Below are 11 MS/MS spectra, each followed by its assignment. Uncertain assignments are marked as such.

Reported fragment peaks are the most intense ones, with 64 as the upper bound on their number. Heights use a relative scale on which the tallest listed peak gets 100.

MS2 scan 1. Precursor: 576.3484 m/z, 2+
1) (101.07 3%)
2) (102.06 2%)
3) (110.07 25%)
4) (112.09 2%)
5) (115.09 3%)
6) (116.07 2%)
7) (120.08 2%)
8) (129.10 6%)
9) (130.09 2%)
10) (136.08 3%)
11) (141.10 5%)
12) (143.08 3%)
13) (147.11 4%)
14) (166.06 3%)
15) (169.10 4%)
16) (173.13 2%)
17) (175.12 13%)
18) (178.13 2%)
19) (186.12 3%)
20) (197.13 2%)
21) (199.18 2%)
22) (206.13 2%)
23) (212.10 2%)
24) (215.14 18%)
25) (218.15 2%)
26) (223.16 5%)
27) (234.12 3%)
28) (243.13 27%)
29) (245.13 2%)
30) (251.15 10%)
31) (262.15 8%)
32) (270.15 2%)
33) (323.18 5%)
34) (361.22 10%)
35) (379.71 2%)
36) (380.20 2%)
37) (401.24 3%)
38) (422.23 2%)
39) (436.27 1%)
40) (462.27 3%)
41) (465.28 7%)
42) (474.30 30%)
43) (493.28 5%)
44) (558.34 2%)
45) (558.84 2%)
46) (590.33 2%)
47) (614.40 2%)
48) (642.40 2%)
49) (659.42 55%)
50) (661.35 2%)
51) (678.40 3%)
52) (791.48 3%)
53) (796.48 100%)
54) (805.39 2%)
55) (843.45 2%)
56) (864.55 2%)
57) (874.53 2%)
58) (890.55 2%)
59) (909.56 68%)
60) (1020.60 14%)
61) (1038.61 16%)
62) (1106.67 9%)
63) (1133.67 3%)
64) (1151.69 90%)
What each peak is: 175.12 [y(1) +R], 262.15 [y(2) +S], 361.22 [y(3) +V], 474.30 [y(4) +L], 659.42 [y(5) +K[+57.0215]], 796.48 [y(6) +H], 909.56 [y(7) +L], 1038.61 [y(8) +E], 243.13 [b(2) +LE], 493.28 [b(4) +LH], 678.40 [b(5) +K[+57.0215]], 791.48 [b(6) +L], 890.55 [b(7) +V], 245.13 [y(2)-NH3], 642.40 [y(5)-NH3], 1020.60 [y(8)-H2O], 215.14 [a(2)], 465.28 [a(4)], 1151.69 [parent], 223.16 [int. LH-CO], 251.15 [int. LH], 323.18 [int. HK[+57.0215]], 380.20 [int. ELH], 436.27 [int. LHK[+57.0215]], 102.06 [Imm-E], 110.07 [Imm-H], 112.09 [Imm-R-NH3]
Likeliest peptide: LELHK[+57.0215]LVSR (0.75)

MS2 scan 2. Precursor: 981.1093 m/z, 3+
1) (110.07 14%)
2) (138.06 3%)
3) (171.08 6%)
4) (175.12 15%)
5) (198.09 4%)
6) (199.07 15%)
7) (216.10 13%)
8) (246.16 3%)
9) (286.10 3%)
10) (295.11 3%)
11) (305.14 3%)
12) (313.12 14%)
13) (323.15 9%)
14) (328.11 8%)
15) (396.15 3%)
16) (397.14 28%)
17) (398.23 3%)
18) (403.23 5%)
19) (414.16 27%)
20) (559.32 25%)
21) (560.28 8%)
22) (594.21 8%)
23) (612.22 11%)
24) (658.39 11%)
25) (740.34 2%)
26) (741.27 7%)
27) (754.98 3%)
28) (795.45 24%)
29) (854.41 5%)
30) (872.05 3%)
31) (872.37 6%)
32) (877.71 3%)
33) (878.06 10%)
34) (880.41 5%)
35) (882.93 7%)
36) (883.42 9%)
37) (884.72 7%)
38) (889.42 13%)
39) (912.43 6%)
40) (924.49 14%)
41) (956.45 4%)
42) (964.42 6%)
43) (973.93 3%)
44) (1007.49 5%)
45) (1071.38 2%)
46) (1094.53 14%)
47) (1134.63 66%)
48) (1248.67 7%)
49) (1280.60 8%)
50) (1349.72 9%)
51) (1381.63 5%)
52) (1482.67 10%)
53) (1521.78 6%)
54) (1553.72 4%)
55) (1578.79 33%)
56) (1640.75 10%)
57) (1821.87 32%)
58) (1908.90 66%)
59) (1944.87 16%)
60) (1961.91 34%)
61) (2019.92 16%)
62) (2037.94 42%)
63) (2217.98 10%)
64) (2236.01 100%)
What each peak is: 175.12 [y(1) +R], 403.23 [y(3) +VE], 559.32 [y(5) +GV], 658.39 [y(6) +V], 795.45 [y(7) +H], 398.23 [y(7)^2+], 924.49 [y(8) +E], 1134.63 [y(10) +PL], 1248.67 [y(11) +N], 1349.72 [y(12) +T], 1521.78 [y(14) +GD], 1578.79 [y(15) +G], 854.41 [y(16)^2+ +E], 882.93 [y(17)^2+ +G], 1821.87 [y(18) +G], 1908.90 [y(19) +S], 2037.94 [y(20) +E], 2019.92 [y(20)-H2O], 2236.01 [y(22)-H2O], 198.09 [int. QS-H2O], 216.10 [int. QS], 110.07 [Imm-H]
Likeliest peptide: ARQSNMSEESGGEGGDTNPLEHVGVVER (0.90)
Modifications: none
Intensity explained: 59%
Backbone bonds with an ion: 16 of 27
Source protein: Sodium stibogluconate resistance protein (Tb07.27E10.660, Q57ZF5)
Peptide ends: one end was not made by the enzyme

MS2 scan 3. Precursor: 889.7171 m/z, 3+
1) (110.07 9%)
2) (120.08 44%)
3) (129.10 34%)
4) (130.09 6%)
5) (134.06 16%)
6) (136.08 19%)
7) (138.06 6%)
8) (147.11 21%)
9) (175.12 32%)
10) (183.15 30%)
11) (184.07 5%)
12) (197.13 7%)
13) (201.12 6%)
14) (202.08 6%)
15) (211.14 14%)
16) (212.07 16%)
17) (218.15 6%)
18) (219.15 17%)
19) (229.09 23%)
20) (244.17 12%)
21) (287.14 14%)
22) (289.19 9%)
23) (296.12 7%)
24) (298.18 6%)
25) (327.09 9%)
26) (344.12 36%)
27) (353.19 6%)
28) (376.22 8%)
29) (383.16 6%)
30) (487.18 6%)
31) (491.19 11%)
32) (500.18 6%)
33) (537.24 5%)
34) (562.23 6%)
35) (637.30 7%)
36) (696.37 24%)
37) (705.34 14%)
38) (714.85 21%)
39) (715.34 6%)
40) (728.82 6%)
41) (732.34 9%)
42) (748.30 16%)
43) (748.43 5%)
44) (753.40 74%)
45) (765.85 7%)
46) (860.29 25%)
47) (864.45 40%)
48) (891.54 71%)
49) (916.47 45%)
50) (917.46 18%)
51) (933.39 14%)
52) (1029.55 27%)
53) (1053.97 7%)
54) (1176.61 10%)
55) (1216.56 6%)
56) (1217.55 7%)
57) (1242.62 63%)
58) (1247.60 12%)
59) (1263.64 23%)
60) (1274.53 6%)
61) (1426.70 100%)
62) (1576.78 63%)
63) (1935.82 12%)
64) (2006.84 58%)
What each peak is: 147.11 [y(1) +K], 218.15 [y(2) +A], 289.19 [y(3) +A], 376.22 [y(4) +S], 864.45 [y(8)], 1242.62 [y(12)], 765.85 [y(15)^2+ +GAC[+57.0215]], 1935.82 [y(18) +AC[+71.0371]C[+57.0215]], 2006.84 [y(19) +A], 229.09 [b(2) +NN], 344.12 [b(3) +D], 491.19 [b(4) +F], 562.23 [b(5) +A], 732.34 [b(7) +VA], 129.10 [y(1)-H2O], 130.09 [y(1)-NH3], 201.12 [y(2)-NH3], 728.82 [y(14)-NH3^2+], 212.07 [b(2)-NH3], 327.09 [b(3)-NH3], 110.07 [Imm-H], 120.08 [Imm-F], 136.08 [Imm-Y]
Likeliest peptide: NNDFAVAAC[+71.0371]C[+57.0215]GAC[+57.0215]PGSHPDLYSAAK (0.70)

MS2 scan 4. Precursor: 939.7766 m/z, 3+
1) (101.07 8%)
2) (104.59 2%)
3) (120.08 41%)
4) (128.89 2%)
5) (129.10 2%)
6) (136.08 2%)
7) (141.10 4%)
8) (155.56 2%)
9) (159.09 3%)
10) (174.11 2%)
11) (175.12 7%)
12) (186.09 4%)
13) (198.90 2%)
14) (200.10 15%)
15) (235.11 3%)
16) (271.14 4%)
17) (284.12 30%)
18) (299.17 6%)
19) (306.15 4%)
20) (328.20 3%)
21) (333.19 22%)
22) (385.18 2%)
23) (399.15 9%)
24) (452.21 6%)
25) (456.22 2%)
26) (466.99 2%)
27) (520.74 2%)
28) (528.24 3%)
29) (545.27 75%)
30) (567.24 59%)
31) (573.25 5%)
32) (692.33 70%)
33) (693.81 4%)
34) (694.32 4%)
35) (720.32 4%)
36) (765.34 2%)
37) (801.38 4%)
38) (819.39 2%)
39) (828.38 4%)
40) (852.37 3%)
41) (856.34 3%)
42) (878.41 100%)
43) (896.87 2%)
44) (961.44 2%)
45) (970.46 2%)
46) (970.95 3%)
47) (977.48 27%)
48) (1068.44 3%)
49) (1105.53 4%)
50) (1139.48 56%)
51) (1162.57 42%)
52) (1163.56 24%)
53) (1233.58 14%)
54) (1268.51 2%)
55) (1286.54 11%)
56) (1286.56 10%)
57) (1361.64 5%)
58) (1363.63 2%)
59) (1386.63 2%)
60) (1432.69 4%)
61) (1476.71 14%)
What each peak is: 175.12 [y(1) +R], 333.19 [y(3) +SA], 545.27 [y(5) +PD], 692.33 [y(6) +F], 878.41 [y(7) +W], 977.48 [y(8) +V], 1105.53 [y(9) +Q], 1162.57 [y(10) +G], 1233.58 [y(11) +A], 1361.64 [y(12) +Q], 1432.69 [y(13) +A], 284.12 [b(3) +PAD], 452.21 [b(5) +PA], 567.24 [b(6) +D], 765.34 [b(8) +PT], 852.37 [b(9) +S], 1068.44 [b(11) +SE], 1139.48 [b(12) +A], 1286.56 [b(13) +F], 528.24 [y(5)-NH3], 141.10 [a(2)], 186.09 [int. GQ], 200.10 [int. AQ], 271.14 [int. AQA], 299.17 [int. VAQ], 399.15 [int. DPAD], 573.25 [int. PTSSEA], 101.07 [Imm-Q], 120.08 [Imm-F], 159.09 [Imm-W]
Likeliest peptide: PADPADPTSSEAFVAQAGQVWFPDSAR (0.99)
Modifications: none
Intensity explained: 84%
Backbone bonds with an ion: 19 of 26
Source protein: Acetyl-CoA carboxylase, putative (Tb08.10K10.720, Q57YR7)

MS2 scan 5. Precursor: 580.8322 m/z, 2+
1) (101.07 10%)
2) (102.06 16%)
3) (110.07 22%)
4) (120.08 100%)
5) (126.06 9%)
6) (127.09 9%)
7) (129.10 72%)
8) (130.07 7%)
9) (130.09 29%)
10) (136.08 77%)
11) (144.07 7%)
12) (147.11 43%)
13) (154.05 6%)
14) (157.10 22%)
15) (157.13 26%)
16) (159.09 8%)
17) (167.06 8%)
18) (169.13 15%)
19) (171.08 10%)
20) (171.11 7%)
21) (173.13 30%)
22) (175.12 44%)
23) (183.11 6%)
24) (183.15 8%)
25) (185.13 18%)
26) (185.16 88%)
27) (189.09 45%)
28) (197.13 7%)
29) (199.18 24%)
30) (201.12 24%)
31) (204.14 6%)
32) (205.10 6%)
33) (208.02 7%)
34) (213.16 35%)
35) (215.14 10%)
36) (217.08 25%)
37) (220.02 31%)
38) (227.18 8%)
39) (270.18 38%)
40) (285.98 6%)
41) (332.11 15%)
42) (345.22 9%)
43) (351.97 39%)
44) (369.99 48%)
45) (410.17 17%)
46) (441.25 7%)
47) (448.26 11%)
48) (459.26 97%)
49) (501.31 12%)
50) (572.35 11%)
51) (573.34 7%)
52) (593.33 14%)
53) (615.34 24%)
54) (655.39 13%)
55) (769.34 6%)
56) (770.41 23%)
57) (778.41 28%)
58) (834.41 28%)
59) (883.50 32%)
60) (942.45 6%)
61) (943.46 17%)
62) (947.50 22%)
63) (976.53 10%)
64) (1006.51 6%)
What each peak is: 147.11 [y(1) +K], 204.14 [y(2) +G], 459.26 [y(5) +PGT], 615.34 [y(7) +GV], 778.41 [y(8) +Y], 157.10 [b(2) +GV], 270.18 [b(3) +I], 130.09 [y(1)-NH3], 441.25 [y(5)-H2O], 129.10 [a(2)], 136.08 [Imm-Y]
Likeliest peptide: GVILYGVPGTGK (0.75)

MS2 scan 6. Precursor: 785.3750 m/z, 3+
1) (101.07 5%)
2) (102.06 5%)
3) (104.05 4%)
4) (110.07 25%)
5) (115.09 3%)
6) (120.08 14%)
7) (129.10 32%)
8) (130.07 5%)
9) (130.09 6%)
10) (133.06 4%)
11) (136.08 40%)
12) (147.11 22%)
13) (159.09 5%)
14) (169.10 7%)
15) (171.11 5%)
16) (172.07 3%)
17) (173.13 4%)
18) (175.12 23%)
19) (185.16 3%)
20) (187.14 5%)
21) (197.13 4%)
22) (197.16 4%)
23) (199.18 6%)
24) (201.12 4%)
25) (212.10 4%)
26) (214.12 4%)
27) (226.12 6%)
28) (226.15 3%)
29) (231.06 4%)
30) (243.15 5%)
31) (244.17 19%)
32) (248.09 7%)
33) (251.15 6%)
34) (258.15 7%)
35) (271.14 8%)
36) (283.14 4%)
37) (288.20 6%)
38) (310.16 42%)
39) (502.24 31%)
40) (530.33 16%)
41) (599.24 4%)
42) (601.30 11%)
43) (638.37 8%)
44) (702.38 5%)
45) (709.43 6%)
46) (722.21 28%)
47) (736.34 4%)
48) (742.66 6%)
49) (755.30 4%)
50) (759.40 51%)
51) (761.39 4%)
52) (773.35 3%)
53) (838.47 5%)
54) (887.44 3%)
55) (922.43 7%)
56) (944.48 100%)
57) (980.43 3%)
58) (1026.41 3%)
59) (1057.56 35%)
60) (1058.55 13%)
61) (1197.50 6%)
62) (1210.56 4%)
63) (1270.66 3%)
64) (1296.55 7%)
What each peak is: 175.12 [y(1) +R], 288.20 [y(2) +I], 530.33 [y(4) +EI], 702.38 [y(6) +GD], 759.40 [y(7) +G], 887.44 [y(8) +Q], 944.48 [y(9) +G], 1057.56 [y(10) +L], 1270.66 [y(13) +GGV], 172.07 [b(2) +GN], 755.30 [b(8)], 1026.41 [b(11) +N[+0.9840]GV], 1197.50 [b(14) +GGG], 599.24 [b(14)^2+], 1296.55 [b(15) +V], 171.11 [int. LG], 214.12 [int. GVG], 271.14 [int. GVGG], 101.07 [Imm-Q], 102.06 [Imm-E], 110.07 [Imm-H]
Likeliest peptide: GNHTGSSNN[+0.9840]GVGGGVLGQGGDEIIR via the M+1 peak (0.90)
Modifications: deamidation on N9
Intensity explained: 44%
Backbone bonds with an ion: 13 of 24
Source protein: PSP1 C-terminal domain-containing protein (Tb05.30F7.270, Q57VG4)

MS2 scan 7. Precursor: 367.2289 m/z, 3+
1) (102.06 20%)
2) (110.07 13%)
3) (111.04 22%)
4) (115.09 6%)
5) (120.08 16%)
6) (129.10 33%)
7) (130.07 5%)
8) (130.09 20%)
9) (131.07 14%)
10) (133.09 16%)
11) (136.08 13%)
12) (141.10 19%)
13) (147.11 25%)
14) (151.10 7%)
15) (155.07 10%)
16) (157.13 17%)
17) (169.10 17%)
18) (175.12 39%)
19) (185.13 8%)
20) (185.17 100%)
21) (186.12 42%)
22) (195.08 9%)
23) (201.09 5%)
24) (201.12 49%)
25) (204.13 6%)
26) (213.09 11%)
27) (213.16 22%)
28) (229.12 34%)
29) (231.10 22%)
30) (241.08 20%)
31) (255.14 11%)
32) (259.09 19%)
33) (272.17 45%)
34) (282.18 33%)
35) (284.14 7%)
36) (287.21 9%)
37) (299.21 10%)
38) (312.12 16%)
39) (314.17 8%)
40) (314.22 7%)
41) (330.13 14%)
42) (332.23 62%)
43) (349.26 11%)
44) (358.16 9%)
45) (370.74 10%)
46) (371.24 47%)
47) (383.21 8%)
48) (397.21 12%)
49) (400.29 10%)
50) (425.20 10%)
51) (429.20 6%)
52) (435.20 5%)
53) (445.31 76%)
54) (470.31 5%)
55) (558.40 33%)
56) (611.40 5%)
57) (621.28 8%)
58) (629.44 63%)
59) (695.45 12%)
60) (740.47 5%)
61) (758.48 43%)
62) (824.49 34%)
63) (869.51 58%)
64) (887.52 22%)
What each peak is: 147.11 [y(1) +K], 332.23 [y(2) +K[+57.0215]], 445.31 [y(3) +L], 558.40 [y(4) +L], 629.44 [y(5) +A], 758.48 [y(6) +E], 887.52 [y(7) +E], 213.16 [b(2) +LV], 129.10 [y(1)-H2O], 130.09 [y(1)-NH3], 314.22 [y(2)-H2O], 740.47 [y(6)-H2O], 370.74 [y(6)-H2O^2+], 869.51 [y(7)-H2O], 185.17 [a(2)], 312.12 [int. EEA-H2O], 314.17 [int. EAL], 330.13 [int. EEA], 358.16 [int. VEE], 429.20 [int. VEEA], 102.06 [Imm-E]
Likeliest peptide: LVEEALLK[+57.0215]K (0.75)

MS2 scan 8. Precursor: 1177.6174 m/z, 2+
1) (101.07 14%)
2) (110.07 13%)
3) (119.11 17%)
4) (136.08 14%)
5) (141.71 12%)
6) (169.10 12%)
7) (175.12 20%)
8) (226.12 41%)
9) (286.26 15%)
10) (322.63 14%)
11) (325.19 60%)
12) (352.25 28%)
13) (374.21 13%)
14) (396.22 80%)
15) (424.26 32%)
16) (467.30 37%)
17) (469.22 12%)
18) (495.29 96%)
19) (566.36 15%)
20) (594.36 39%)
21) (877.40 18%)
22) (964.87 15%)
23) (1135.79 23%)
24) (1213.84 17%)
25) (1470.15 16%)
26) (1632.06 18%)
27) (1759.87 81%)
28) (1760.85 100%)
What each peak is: 175.12 [y(1) +R], 169.10 [b(2) +AP], 396.22 [b(4) +QV], 495.29 [b(5) +V], 594.36 [b(6) +V], 467.30 [a(5)], 325.19 [int. PQV], 374.21 [int. PYL], 424.26 [int. PQVV], 101.07 [Imm-Q], 136.08 [Imm-Y]
Likeliest peptide: APQVVVPYLFAFAAVANEYQR via the M+1 peak (0.45) / APQVVVPYLFAFAAVAN[+0.9840]EYQR (0.20) / APQVVVPYLFAFAAVANEYQ[+0.9840]R (0.05)
The 1 Da shift has two readings: isotope or deamidation.

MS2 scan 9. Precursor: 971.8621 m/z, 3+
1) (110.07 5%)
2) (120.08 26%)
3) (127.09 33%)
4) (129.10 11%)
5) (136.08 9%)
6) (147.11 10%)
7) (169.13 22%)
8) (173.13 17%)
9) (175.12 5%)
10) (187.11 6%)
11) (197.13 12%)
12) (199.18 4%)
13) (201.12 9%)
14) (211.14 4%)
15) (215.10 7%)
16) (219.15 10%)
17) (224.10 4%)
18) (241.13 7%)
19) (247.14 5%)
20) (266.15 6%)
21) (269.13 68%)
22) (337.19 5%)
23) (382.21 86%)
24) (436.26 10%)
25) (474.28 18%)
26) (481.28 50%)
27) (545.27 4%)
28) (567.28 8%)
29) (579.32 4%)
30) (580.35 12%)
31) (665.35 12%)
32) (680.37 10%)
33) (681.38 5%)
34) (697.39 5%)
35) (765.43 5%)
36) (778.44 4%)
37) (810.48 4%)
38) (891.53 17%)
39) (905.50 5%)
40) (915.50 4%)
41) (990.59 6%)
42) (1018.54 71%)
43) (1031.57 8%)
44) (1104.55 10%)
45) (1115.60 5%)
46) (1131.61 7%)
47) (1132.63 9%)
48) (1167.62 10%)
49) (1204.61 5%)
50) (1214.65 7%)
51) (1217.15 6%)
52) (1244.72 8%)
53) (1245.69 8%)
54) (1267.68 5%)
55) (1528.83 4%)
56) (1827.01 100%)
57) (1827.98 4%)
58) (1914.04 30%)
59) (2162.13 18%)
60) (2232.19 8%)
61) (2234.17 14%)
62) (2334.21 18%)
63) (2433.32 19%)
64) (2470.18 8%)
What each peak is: 147.11 [y(1) +K], 1115.60 [y(10)], 1827.01 [y(17)], 1914.04 [y(18) +S], 2162.13 [y(20) +TF], 2334.21 [y(22) +TA], 1167.62 [y(22)^2+], 2433.32 [y(23) +V], 1217.15 [y(23)^2+], 269.13 [b(2) +[+57.0215]-PN], 382.21 [b(3) +L], 481.28 [b(4) +V], 580.35 [b(5) +V], 129.10 [y(1)-H2O], 905.50 [y(17)-NH3^2+], 127.09 [a(1)], 241.13 [a(2)], 173.13 [int. VT-CO], 201.12 [int. VT], 211.14 [int. PL], 266.15 [int. PPA], 120.08 [Imm-F]
Likeliest peptide: [+57.0215]-PNLVVTATFSPPAFSIVGSPLREDTIK (0.35)

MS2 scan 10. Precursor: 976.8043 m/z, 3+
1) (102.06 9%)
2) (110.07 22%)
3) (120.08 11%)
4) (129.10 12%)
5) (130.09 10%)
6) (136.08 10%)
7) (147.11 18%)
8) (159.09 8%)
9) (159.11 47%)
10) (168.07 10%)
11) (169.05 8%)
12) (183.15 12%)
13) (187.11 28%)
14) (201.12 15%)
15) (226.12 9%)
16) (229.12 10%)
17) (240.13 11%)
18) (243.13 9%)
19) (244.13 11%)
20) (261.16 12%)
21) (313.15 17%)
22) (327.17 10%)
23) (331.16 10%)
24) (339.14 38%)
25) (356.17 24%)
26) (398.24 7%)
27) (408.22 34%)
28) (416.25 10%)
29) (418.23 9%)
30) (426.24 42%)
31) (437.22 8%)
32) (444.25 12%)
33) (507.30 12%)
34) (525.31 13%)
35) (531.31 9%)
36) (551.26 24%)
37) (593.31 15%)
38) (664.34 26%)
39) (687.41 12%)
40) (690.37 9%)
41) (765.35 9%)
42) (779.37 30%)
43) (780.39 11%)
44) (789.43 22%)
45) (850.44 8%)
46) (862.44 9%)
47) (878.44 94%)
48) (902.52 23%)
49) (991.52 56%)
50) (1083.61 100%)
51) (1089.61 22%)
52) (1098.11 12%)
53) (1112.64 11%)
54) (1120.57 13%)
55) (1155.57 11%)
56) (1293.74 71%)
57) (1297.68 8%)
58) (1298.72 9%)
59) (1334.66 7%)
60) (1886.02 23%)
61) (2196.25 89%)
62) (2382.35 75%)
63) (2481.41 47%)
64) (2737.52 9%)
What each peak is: 147.11 [y(1) +K], 261.16 [y(2) +N], 507.30 [y(4) +FV], 1155.57 [y(9)], 229.12 [b(2) +EV], 129.10 [y(1)-H2O], 130.09 [y(1)-NH3], 244.13 [y(2)-NH3], 862.44 [b(8)-H2O], 102.06 [a(1)], 201.12 [a(2)], 120.08 [Imm-F], 136.08 [Imm-Y], 159.09 [Imm-W]
Likeliest peptide: EVLPDPQTLPSGTC[+57.0215]NYYIGEWFVNK via the M+1 peak (0.35)

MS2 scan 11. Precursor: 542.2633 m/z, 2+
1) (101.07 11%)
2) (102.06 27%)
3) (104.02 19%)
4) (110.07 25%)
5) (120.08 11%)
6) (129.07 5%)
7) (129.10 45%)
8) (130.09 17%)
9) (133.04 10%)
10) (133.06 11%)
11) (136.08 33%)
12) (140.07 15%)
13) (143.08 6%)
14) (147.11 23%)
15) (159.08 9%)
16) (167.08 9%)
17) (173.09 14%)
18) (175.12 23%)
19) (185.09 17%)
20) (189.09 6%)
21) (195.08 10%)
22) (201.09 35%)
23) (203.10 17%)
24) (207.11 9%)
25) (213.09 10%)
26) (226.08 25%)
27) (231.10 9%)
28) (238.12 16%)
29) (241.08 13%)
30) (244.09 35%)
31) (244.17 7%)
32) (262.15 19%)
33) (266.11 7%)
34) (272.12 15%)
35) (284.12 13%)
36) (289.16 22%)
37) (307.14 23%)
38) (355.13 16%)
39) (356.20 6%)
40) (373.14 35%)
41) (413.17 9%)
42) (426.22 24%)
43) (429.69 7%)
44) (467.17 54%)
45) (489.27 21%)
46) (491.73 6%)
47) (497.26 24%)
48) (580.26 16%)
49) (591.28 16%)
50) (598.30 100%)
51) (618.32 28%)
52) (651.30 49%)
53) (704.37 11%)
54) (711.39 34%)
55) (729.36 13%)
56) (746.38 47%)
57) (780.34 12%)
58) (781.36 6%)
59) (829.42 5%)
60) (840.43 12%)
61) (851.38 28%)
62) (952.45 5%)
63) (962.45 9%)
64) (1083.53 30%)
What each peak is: 175.12 [y(1) +R], 289.16 [y(3) +GG], 426.22 [y(4) +H], 497.26 [y(5) +A], 598.30 [y(6) +T], 711.39 [y(7) +I], 356.20 [y(7)^2+], 840.43 [y(8) +E], 244.09 [b(2) +[+27.9949]-SQ], 373.14 [b(3) +E], 226.08 [b(2)-H2O], 355.13 [b(3)-H2O], 101.07 [Imm-Q], 102.06 [Imm-E], 110.07 [Imm-H]
Likeliest peptide: [+27.9949]-SQEITAHGGR (0.65) / S[+27.9949]QEITAHGGR (0.20)
The fragments leave the site open.
Source protein: Flagellum targeting protein kharon1 (Tb10.6k15.1500, Q38A80)

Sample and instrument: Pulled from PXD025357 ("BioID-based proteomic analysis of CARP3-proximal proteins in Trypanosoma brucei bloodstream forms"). The sample was sourced from Trypanosoma brucei. Cleaved with trypsin. Spectra were acquired on Q Exactive. Multiply charged fragments may be listed at their singly charged m/z, since the data were charge-deconvoluted.